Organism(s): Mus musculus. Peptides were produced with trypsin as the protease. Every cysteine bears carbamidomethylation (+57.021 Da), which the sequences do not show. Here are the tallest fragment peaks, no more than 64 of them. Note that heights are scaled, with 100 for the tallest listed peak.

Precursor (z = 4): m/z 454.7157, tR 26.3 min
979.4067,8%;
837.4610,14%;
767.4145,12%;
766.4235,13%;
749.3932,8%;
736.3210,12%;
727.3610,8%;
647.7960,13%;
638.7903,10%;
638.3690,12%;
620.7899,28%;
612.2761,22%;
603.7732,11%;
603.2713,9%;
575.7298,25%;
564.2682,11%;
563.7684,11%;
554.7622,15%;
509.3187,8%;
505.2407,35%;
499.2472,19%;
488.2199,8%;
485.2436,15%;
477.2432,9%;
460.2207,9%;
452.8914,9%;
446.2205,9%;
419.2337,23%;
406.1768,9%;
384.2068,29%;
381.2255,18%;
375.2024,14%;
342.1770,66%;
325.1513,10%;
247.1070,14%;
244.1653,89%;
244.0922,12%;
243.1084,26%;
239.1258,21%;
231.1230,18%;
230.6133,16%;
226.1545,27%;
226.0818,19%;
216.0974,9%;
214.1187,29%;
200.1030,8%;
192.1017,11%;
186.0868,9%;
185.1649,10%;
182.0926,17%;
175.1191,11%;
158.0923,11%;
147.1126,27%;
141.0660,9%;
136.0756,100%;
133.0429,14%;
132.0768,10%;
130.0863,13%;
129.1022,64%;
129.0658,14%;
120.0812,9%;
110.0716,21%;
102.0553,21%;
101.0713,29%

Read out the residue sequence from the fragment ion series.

For the precursor at m/z 454.7157 in charge state 4+, the neutral mass is 1814.834 Da.

y ladder, starting at 19.018 for water plus a proton, read from the C-terminus:
y1 147.1126: +128.0948 = K
y2 244.1653: +97.0527 = P
y3 381.2255: +137.0602 = H
y4 509.3187: +128.0932 = K
y5 638.3690: +129.0503 = E
y6 766.4235: +128.0545 = Q
y7 837.4610: +71.0375 = A
Whole peptide (MH+) minus the last y ion: 978.38 = a gap (residues unknown)

With a proton (1.007) as the starting point, the b ladder from the N-terminus reads:
b2 214.1187: +213.1114 = perhaps G + R, or N + V (order unknown)
b3 342.1770: +128.0583 = Q
b4 505.2407: +163.0637 = Y

Joining the ladders at b 505.2407 and y 837.4610: 474.15 = a gap (residues unknown)

Putting the steps together: (213.1114 Da)QY(474.15 Da)AQEKHPK. This is not a full sequence.

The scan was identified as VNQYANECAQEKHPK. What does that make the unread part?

VN accounts for the 213.1114 gap (calc. 213.111).
ANEC(cam) accounts for the 474.15 gap (calc. 474.153).
Whole peptide: calculated 1814.837 Da, measured 1814.834.

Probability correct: 0.99
Fragment matches:
ion	m/z
imm. Q	101.07
imm. E	102.06
imm. H	110.07
y1-H2O+	129.10
y1-NH3+	130.09
imm. C(cam)	133.04
imm. Y	136.08
y1+	147.11
internal AN-CO	158.09
internal AN	186.09
internal AQ	200.10
b2+	214.12
internal NE-CO	216.10
internal NE-H2O	226.08
y2-H2O+	226.15
internal NQ	243.11
internal NE	244.09
y2+	244.17
b3-NH3+	325.15
b3+	342.18
y6-NH3++	375.20
y3+	381.23
y7++	419.23
a4+	477.24
b4-NH3+	488.22
y8++	499.25
b4+	505.24
y4+	509.32
y9-H2O++	554.76
y9++	563.77
y9++ isotope	564.27
y10-NH3++	612.28
y10++	620.79
y5+	638.37
y11-NH3++	647.80
y6-NH3+	749.39
y6+	766.42
y7+	837.46